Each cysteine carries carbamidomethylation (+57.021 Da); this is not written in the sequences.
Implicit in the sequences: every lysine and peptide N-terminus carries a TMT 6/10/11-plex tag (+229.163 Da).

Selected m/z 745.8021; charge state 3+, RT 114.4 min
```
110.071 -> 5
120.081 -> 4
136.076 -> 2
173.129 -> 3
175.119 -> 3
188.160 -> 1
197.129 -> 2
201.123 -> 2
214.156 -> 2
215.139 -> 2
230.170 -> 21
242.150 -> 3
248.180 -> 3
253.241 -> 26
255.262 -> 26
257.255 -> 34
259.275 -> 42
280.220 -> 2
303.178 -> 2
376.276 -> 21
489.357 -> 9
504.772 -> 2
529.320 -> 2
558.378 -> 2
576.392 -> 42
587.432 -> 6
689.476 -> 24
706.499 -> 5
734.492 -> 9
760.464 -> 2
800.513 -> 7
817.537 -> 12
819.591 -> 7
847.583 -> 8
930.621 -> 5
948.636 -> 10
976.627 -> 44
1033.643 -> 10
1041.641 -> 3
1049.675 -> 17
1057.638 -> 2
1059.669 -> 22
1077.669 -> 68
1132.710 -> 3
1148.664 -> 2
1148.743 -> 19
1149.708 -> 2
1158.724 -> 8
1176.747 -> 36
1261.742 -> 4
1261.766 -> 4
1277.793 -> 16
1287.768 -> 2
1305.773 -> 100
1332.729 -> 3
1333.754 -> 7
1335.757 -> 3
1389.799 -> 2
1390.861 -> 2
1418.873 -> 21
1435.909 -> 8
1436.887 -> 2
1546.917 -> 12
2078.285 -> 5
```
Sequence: KFLETVELQISLK
Probability: 99%
Modifications: only the fixed ones
Chemical formula: C96[13C]12H182N19[15N]3O27
Monoisotopic mass: 2234.3858 Da
Backbone bonds with an ion: 12 of 12
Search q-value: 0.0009
Protein match: Large ribosomal subunit protein uL1 (Rpl10a, P53026)
Location: 27-39
Species: Mus musculus
Observed mass: 2234.384 Da
Order not fixed by the main ion series: none
Fragment ions: 376.276 y1 | 489.357 y2 | 576.392 y3 | 689.476 y4 | 817.537 y5 | 930.621 y6 | 1059.669 y7 | 1158.724 y8 | 587.432 b1 | 734.492 b2 | 847.583 b3 | 976.627 b4 | 1077.669 b5 | 1176.747 b6 | 1305.773 b7 | 1418.873 b8 | 1546.917 b9 | 558.378 y3-H2O | 800.513 y5-NH3 | 1041.641 y7-H2O | 1287.768 b7-H2O | 706.499 a2 | 819.591 a3 | 1049.675 a5 | 1148.743 a6 | 1277.793 a7 | 173.129 internal TV-CO | 201.123 internal TV | 214.156 internal LQ-CO | 242.150 internal LQ | 120.081 imm F | 230.170 cleaved tag

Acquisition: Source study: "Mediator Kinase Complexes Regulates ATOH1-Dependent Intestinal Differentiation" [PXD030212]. The origin of the sample is Mus musculus. Experimental condition: material: small intestinal organoids. Digestion enzyme: trypsin. Instrument of acquisition: Orbitrap Exploris 480.